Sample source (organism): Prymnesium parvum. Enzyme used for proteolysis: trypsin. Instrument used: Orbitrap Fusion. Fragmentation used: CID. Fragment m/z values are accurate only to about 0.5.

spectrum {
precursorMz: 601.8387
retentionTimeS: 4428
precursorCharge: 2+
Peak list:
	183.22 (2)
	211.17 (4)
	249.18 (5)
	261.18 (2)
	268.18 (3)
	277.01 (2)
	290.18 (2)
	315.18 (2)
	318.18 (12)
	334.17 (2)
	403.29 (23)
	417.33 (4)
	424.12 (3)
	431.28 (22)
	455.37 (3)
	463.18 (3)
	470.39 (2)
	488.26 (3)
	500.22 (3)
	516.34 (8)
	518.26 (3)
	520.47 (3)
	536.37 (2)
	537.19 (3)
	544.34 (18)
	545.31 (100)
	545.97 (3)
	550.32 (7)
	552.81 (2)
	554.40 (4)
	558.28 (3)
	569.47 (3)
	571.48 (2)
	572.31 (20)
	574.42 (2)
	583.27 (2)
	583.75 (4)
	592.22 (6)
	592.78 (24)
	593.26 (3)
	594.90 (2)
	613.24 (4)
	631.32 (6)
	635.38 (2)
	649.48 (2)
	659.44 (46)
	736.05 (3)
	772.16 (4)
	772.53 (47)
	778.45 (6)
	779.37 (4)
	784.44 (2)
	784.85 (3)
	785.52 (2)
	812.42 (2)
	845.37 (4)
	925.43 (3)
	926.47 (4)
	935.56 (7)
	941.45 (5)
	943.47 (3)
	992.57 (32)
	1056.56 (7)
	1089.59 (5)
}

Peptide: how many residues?
Length: 12 residues.

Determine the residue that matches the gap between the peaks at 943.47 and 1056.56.
A gap of 113.09 fits leucine or isoleucine (L/I), residue mass 113.08.

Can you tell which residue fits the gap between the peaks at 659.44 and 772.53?
The residue mass of leucine or isoleucine (L/I) is 113.08, which matches the gap of 113.09.

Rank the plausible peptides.
LPGYLSPSAGLK (99%)

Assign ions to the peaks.
572.31 = y6 | 659.44 = y7 | 772.53 = y8 | 935.56 = y9 | 992.57 = y10 | 1089.59 = y11 | 545.31 = y11^2+ | 211.17 = b2 | 268.18 = b3 | 431.28 = b4 | 544.34 = b5 | 631.32 = b6 | 943.47 = b10 | 1056.56 = b11 | 554.40 = y6-18 | 925.43 = b10-18 | 183.22 = a2 | 403.29 = a4 | 516.34 = a5 | 592.78 = parent-18^2+